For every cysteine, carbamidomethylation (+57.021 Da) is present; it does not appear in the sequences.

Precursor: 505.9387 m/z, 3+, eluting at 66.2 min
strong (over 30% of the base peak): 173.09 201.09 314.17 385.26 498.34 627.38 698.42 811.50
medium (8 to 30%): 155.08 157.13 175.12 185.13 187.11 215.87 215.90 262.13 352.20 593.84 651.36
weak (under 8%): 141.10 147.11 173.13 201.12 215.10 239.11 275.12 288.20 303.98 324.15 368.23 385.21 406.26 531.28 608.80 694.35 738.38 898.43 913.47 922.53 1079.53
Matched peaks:
147.11  y_1
593.84  y_11++
651.36  y_12++
215.10  b_2
187.11  a_2
Matches:
#1 DVDGATLARLDLEK (toss-up, 60%)
Precursor neutral mass: 1514.794 Da
Apparently also in the isolation window: AELAELPLR (2+, m/z 506.30): y_1 175.12, b_2 201.09, y_2 288.20, b_3 314.17, b_4 385.21, y_3 385.26, y_4 498.34, y_5 627.38, y_6 698.42, y_7 811.50

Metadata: Species: Bos taurus. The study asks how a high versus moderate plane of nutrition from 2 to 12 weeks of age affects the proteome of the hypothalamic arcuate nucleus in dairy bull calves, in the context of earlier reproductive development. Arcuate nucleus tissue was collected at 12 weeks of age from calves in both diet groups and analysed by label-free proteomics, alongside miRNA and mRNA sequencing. Experimental condition: material: hypothalamic arcuate nucleus. Proteolysis was carried out with trypsin. Acquisition: HCD on Q Exactive HF.